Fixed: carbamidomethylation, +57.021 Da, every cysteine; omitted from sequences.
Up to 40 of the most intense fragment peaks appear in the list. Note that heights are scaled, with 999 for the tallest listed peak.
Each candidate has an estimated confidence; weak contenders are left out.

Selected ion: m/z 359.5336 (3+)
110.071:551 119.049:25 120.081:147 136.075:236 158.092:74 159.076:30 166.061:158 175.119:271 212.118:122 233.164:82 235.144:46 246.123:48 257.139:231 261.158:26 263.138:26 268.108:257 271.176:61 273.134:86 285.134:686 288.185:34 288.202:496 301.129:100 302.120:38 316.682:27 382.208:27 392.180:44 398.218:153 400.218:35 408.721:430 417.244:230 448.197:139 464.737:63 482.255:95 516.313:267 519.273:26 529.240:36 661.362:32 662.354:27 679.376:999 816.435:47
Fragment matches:
y1 +R	175.119
y2 +I	288.202
y3 +E	417.244
y4 +V	516.313
y5 +Y	679.376
y6 +H	816.435
y6^2+	408.721
y7^2+ +F	482.255
b2 +LF	261.158
b3 +H	398.218
y1-NH3	158.092
y2-NH3	271.176
y3-NH3	400.218
y5-H2O	661.362
y5-NH3	662.354
a2	233.164
internal-YV-CO	235.144
internal-FH-CO	257.139
internal-YV	263.138
internal-HY-CO	273.134
internal-FH	285.134
internal-HY	301.129
internal-YVE	392.180
internal-FHY	448.197
internal-HYVE	529.240
immonium H	110.071
immonium F	120.081
immonium Y	136.075
Possible identities:
1) LFHYVEIR 99%
Theoretical neutral mass: 1075.5815 Da
Explained intensity: 87%
Precursor neutral mass: 1075.579 Da
Stretches of unproven order: none

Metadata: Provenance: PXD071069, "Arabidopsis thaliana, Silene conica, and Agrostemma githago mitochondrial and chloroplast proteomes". The study asks how loss of mitochondrial tRNA and ribosomal protein genes has reshaped the mitochondrial translation machinery, by comparing proteomes of purified mitochondria, purified chloroplasts and total leaf tissue across flowering plants with different mitochondrial gene content. Two biological replicates were taken per species and sample type. This subset holds the Arabidopsis thaliana purified chloroplast replicates. Conditions of this sample: organism: Arabidopsis thaliana; strain: Col-0; material: purified chloroplasts from rosette leaves; time: about 9 weeks after sowing; medium: potting mix, short day (10 h light); extract: PreOmics iST lysis, S-trap tryptic digest. Digestion protease: trypsin. The fragmentation method was HCD, and the measurements were made on Q Exactive HF.